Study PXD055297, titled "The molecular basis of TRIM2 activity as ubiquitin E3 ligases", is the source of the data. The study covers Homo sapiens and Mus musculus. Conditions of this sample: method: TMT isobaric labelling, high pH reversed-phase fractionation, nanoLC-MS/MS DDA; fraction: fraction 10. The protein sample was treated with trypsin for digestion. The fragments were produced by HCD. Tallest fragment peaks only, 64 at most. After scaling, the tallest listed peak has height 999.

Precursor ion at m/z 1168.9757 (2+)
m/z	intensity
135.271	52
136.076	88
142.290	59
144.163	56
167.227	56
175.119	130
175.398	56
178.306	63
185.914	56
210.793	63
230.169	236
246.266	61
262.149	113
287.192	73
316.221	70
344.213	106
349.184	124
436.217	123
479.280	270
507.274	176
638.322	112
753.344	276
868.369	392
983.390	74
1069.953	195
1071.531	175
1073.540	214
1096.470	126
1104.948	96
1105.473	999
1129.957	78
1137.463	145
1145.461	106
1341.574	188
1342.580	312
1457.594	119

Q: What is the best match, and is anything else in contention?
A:
- [TMT6plex]-GGYMDDGGYSM[Oxidation]NFNM[Oxidation]SSSR: confident

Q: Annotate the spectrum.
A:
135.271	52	unknown
136.076	88	immonium Y
142.290	59	unknown
144.163	56	unknown
167.227	56	unknown
175.119	130	y1
175.398	56	unknown
178.306	63	unknown
185.914	56	unknown
210.793	63	unknown
230.169	236	tag ion
246.266	61	unknown
262.149	113	y2
287.192	73	b1
316.221	70	a2
344.213	106	b2
349.184	124	y3
436.217	123	y4
479.280	270	a3
507.274	176	b3
638.322	112	b4
753.344	276	b5
868.369	392	b6
983.390	74	unknown
1069.953	195	unknown
1071.531	175	unknown
1073.540	214	unknown
1096.470	126	unknown
1104.948	96	unknown
1105.473	999	unknown
1129.957	78	unknown
1137.463	145	unknown
1145.461	106	b9
1341.574	188	unknown
1342.580	312	unknown
1457.594	119	unknown

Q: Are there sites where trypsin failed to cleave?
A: No missed cleavages.

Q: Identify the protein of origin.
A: RNA binding motif protein, X-linked-like-1 (Rbmxl1, Q91VM5, Mus musculus), residues 123 to 141; the same sequence is also encoded elsewhere (other genes: 1).

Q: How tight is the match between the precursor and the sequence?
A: The error is +0.9 ppm relative to the theoretical m/z of 1168.9746.